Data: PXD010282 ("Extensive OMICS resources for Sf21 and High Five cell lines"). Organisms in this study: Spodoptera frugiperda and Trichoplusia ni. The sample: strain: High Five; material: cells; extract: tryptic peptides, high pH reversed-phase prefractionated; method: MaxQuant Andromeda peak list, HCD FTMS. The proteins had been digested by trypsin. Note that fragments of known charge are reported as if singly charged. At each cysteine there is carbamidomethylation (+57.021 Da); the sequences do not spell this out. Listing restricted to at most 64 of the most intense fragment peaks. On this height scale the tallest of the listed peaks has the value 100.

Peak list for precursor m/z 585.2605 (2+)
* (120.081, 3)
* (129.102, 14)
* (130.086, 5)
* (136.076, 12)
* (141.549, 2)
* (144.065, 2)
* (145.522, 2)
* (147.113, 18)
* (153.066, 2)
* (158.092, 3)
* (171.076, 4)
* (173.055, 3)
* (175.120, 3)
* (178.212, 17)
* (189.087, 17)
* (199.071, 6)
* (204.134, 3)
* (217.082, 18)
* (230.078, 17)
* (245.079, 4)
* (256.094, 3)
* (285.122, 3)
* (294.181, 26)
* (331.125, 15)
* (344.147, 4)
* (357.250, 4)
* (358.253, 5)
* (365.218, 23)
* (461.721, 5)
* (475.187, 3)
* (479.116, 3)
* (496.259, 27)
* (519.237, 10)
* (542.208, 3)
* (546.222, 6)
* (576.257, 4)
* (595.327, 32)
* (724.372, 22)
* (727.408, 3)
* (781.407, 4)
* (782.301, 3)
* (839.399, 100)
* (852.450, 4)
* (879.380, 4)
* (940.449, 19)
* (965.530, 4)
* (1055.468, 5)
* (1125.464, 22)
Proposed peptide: GGDTN(deam)EVMAFK
How sure: confident, 99%
Chemical formula: C49H76N12O19S | Calculated monoisotopic mass: 1168.5070 Da | Bonds covered: 9 of 10 | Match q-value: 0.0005 | Order taken from the database: none
Fragment assignments: 120.08: imm(F) | 129.10: y1-H2O | 130.09: y1-NH3 | 147.11: y1 | 173.06: int GD | 189.09: int DT-CO | 199.07: int DT-H2O | 217.08: int DT | 230.08: b3 | 245.08: int N(deam)E | 294.18: y2 | 331.13: b4 | 344.15: int N(deam)EV | 365.22: y3 | 461.72: y8-H2O²⁺ | 475.19: int N(deam)EVM | 496.26: y4 | 519.24: y9-H2O²⁺ | 576.26: p-H2O²⁺ | 595.33: y5 | 724.37: y6 | 839.40: y7 | 940.45: y8 | 1055.47: y9